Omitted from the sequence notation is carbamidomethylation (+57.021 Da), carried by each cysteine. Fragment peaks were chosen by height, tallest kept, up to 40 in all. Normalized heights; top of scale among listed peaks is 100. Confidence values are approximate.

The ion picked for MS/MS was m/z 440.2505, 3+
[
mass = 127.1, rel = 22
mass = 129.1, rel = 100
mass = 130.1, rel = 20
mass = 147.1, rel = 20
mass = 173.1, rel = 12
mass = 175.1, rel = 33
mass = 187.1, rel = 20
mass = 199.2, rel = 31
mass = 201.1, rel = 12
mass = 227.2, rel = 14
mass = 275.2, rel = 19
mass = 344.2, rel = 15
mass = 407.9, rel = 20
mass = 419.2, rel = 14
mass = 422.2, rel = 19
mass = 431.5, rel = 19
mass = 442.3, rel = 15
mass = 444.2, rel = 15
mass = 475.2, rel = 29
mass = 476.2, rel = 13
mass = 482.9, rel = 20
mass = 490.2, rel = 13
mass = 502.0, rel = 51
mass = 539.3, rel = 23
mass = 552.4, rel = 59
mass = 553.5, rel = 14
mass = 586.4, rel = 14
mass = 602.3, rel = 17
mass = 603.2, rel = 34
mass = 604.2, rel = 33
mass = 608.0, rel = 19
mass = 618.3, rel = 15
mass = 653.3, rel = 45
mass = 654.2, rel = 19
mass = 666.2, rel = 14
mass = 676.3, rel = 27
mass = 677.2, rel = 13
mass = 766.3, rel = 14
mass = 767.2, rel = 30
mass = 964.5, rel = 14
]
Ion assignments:
* 147.1 = y1 +K
* 275.2 = y2 +K
* 475.2 = y4 +AE
* 964.5 = y8
* 482.9 = y8++
* 539.3 = y9++ +I
* 603.2 = y10++ +K
* 442.3 = b4
* 602.3 = b5 +C
* 129.1 = y1-H2O
Proposed sequence: LKISCLEAEKK (firm)
Modifications: only the fixed ones; Molecular formula: C57H103N15O18S; Calculated monoisotopic mass: 1317.7326 Da; Precursor error: -2.2 ppm; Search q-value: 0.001; Taxon: Mus musculus; Observed mass: 1317.730 Da; Order not fixed by the main ion series: L6-E7, A8-E9

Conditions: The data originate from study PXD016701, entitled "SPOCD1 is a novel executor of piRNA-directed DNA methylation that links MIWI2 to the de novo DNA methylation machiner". The sample was taken from Mus musculus. Recorded for this sample: material: foetal testis; time: embryonic day 16.5; genotype: Spocd1 HA-tagged (Spocd1HA/+); treatment: benzonase; extract: anti-HA immunoprecipitation. Digestion was done with trypsin. Precursors were fragmented using HCD; instrument: Orbitrap Fusion Lumos. Fragment tolerance: 0.5 m/z.